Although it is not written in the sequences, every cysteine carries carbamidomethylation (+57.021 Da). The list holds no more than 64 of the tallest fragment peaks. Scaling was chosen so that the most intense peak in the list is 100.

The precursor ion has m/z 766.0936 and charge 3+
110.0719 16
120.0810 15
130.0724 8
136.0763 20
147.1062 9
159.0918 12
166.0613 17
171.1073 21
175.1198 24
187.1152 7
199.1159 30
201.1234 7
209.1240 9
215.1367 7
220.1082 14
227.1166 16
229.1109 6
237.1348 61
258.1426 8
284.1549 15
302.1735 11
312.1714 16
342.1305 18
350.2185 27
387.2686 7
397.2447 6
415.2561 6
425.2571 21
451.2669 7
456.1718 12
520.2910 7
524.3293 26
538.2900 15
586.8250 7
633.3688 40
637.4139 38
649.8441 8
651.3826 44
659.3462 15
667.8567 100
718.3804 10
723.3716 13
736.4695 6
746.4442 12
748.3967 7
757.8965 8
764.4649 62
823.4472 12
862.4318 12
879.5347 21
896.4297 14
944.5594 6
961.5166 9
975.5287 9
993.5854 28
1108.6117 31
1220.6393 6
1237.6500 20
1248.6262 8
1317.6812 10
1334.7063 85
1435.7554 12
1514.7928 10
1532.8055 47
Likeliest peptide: VHITSLLPTPEDNLEIVLHR
Match confidence: 0.99
Chemical formula: C103H170N28O31
Theoretical neutral mass: 2295.2587 Da
Precursor mass error: +0.1 ppm
Matched intensity: 71%
Cleavages seen: 15 of 19
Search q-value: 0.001
Protein match: Glycodelin (PAEP, P09466)
Species: Homo sapiens
Neutral mass: 2295.259 Da
Explained peaks: y1 = 175.1198, y3 = 425.2571, y4 = 524.3293, y5 = 637.4139, y7 = 879.5347, y8 = 993.5854, y9 = 1108.6117, y10 = 1237.6500, y11 = 1334.7063, y11²⁺ = 667.8567, y12 = 1435.7554, y12²⁺ = 718.3804, y13 = 1532.8055, y14²⁺ = 823.4472, b2 = 237.1348, b3 = 350.2185, b4 = 451.2669, b6 = 651.3826, b7 = 764.4649, y11-NH3 = 1317.6812, y11-NH3²⁺ = 659.3462, y13-H2O = 1514.7928, y13-H2O²⁺ = 757.8965, b5-H2O = 520.2910, b6-H2O = 633.3688, b9-H2O = 944.5594, a7 = 736.4695, int(SL) = 201.1234, int(IT) = 215.1367, int(ITS) = 302.1735, int(PED) = 342.1305, int(ITSL) = 415.2561, int(PEDN) = 456.1718, imm(H) = 110.0719

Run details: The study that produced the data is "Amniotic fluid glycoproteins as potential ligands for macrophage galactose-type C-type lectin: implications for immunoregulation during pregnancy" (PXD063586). The biological material was derived from Homo sapiens. Recorded for this sample: material: amniotic fluid. Digested with trypsin. Instrument for these spectra: Orbitrap Exploris 480.